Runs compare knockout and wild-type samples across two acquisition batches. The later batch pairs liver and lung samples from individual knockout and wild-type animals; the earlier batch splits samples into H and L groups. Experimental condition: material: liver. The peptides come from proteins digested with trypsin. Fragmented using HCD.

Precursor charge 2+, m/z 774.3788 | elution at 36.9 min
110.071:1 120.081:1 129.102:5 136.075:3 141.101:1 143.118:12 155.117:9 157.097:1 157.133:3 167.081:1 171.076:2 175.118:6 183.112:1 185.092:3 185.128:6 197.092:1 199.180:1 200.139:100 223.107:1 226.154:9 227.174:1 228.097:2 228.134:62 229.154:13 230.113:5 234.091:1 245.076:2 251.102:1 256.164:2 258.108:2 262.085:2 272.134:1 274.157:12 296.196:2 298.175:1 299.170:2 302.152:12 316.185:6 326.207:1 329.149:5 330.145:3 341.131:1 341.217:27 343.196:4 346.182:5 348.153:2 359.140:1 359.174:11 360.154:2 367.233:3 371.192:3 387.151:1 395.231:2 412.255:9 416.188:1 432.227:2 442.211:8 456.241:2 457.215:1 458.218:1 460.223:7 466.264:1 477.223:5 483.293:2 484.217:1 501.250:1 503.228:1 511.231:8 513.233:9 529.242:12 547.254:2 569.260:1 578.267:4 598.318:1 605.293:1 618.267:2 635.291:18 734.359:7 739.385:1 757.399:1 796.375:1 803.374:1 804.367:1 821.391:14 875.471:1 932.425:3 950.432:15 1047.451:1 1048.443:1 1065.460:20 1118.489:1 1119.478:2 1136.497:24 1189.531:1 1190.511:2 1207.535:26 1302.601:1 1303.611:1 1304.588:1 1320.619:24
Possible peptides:
- [Carbamidomethyl]-GILAADESVGTMGNR	likely
Observed mass: 1546.743 Da
Matched peaks:
129.102 → internal VG-CO
157.097 → internal VG
157.133 → internal LA-CO
175.118 → y1
185.128 → internal LA
199.180 → internal IL-CO
200.139 → a2
227.174 → internal IL
228.134 → b2
245.076 → internal DE
256.164 → internal LAA
258.108 → internal AAD
272.134 → y2-NH3
341.217 → b3
346.182 → y3
359.174 → y7-NH3^2
371.192 → internal LAAD
387.151 → internal AADE
412.255 → b4
477.223 → y4
483.293 → b5
578.267 → y5
598.318 → b6
618.267 → y6-NH3
635.291 → y6
734.359 → y7
796.375 → b8-H2O
803.374 → y8-H2O
804.367 → y8-NH3
821.391 → y8
932.425 → y9-H2O
950.432 → y9
1047.451 → y10-H2O
1048.443 → y10-NH3
1065.460 → y10
1118.489 → y11-H2O
1119.478 → y11-NH3
1136.497 → y11
1189.531 → y12-H2O
1190.511 → y12-NH3
1207.535 → y12
1302.601 → y13-H2O
1303.611 → y13-H2O 13C
1320.619 → y13